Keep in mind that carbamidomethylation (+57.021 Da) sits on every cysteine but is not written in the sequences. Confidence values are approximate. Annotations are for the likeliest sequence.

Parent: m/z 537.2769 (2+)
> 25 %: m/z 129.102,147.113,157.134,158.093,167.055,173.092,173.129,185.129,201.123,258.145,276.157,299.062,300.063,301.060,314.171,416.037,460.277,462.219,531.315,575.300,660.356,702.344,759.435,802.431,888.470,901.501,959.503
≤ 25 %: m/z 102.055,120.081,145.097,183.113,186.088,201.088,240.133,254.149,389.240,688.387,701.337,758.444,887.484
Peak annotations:
147.113,y1
460.277,y4
759.435,y7
888.470,y8
959.503,y9
186.088,b2
129.102,y1-H2O
158.093,a2
102.055,immonium E
Top hit: NAEN[Deamidated]AIEALK, 90%
Mods: deamidation on N4
Chemical formula: C45H76N12O18
Calculated mass: 1072.5401 Da
Mass error: -0.8 ppm
Cleavages seen: 5 of 9
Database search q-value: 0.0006
Measured neutral mass: 1072.539 Da
Residues the ladder does not order: N4-I6, E7-L9

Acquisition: Species: Homo sapiens. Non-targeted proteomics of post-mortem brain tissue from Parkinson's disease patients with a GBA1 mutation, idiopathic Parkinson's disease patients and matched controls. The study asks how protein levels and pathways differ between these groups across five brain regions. Sample conditions: material: brain tissue; clinical group: idiopathic Parkinson's disease. The proteins were cleaved with trypsin. Spectra from Q Exactive HF, fragmentation method HCD.